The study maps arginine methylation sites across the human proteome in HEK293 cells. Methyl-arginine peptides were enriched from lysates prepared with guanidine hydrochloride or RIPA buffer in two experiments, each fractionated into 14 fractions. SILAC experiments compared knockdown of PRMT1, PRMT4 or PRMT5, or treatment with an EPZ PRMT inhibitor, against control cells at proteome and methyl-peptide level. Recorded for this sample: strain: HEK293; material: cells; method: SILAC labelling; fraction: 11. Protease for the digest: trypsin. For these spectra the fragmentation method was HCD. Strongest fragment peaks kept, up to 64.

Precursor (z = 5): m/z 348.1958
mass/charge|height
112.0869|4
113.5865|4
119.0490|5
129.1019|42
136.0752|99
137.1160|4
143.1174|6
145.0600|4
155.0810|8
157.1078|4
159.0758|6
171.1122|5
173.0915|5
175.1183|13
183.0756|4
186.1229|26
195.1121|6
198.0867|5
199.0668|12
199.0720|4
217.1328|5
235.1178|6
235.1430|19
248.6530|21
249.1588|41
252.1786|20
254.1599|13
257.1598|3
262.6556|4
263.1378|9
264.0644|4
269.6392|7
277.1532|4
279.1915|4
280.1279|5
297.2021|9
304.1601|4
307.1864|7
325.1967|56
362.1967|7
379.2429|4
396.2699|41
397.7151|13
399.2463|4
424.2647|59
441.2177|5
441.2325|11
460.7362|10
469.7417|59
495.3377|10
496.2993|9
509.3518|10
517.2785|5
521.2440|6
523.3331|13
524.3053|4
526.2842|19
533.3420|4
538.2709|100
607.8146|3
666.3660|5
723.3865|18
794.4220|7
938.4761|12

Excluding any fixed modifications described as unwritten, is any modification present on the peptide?
None to report.

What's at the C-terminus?
R, arginine.

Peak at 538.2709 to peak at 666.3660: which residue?
The gap comes to 128.0951. The residue that fits is lysine (K), residue mass 128.0950.

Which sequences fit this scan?
RPAVVYIGSAGKPHER
Certainty: 99%

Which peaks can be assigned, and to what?
112.0869 imm R-NH3 | 136.0752 imm Y | 143.1174 internal-AV-CO | 145.0600 internal-GS | 157.1078 y1-H2O | 159.0758 internal-SA | 171.1122 internal-AV | 175.1183 y1 | 186.1229 internal-GK | 235.1178 internal-PH | 235.1430 internal-VY-CO | 249.1588 internal-YI-CO | 254.1599 b2 | 257.1598 internal-AGK | 263.1378 internal-VY | 269.6392 y4 2+ | 277.1532 internal-YI | 297.2021 a3 | 304.1601 y2 | 307.1864 b3-H2O | 325.1967 b3 | 362.1967 y6 2+ | 396.2699 a4 | 397.7151 y7 2+ | 424.2647 b4 | 441.2177 y3 | 441.2325 y8 2+ | 460.7362 y9-H2O 2+ | 469.7417 y9 2+ | 495.3377 a5 | 517.2785 y10-H2O 2+ | 521.2440 y4-NH3 | 523.3331 b5 | 526.2842 y10 2+ | 538.2709 y4 | 607.8146 y11 2+ | 666.3660 y5 | 723.3865 y6 | 794.4220 y7 | 938.4761 y9

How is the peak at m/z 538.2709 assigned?
The ion y4 accounts for m/z 538.2709: the last 4 residues (PHER), charge 1+.

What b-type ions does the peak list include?
b2, b3, b4 and b5.

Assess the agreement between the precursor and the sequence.
Taking 348.1969 as the calculated m/z, the error equals -3.2 ppm.